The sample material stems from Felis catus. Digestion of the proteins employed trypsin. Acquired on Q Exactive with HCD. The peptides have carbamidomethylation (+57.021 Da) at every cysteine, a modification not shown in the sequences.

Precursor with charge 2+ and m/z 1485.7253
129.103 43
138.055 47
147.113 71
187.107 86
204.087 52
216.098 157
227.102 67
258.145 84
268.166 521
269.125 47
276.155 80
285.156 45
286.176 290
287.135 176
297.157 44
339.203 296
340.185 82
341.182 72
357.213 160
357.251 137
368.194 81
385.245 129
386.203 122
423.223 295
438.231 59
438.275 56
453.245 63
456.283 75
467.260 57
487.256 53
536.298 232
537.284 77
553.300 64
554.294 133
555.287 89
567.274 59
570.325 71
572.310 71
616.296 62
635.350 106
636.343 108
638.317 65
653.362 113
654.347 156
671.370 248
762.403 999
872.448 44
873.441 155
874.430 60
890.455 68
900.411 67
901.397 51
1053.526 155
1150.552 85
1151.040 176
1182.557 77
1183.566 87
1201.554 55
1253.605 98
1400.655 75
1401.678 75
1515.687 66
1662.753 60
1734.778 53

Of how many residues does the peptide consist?
Residues: 27.

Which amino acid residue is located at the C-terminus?
Lysine [K].

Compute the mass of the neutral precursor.
From (m/z − 1.00728) × 2 we get 2969.436 Da.

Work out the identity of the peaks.
y1 147.113
y2 276.155
y3 423.223
y6 762.403
y7 890.455
y8 1053.526
y9 1182.557
y10 1253.605
y11 1400.655
y12 1515.687
y13 1662.753
y20^2 1150.552
b2 187.107
b3 286.176
b4 385.245
b5 456.283
b6 570.325
b7 671.370
y1-H2O 129.103
y2-H2O 258.145
y7-H2O 872.448
y7-NH3 873.441
b3-H2O 268.166
b5-H2O 438.275
b6-NH3 553.300
b7-H2O 653.362
b7-NH3 654.347
a4 357.251
int(NT) 216.098
int(PE) 227.102
int(ANT-H2O) 269.125
int(VAN) 285.156
int(ANT) 287.135
int(PEL) 340.185
int(SGPV) 341.182
int(SVVA) 357.213
int(VANT) 386.203
int(PELF) 487.256
int(PSGPVE) 567.274
int(PELFE) 616.296
y9 M+1 1183.566

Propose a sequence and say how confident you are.
VSVVANTPSGPVEAFDFAEYQPELFEK (prob. 0.99)

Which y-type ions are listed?
y1, y2, y3, y6, y7, y8, y9, y10, y11, y12, y13 and y20.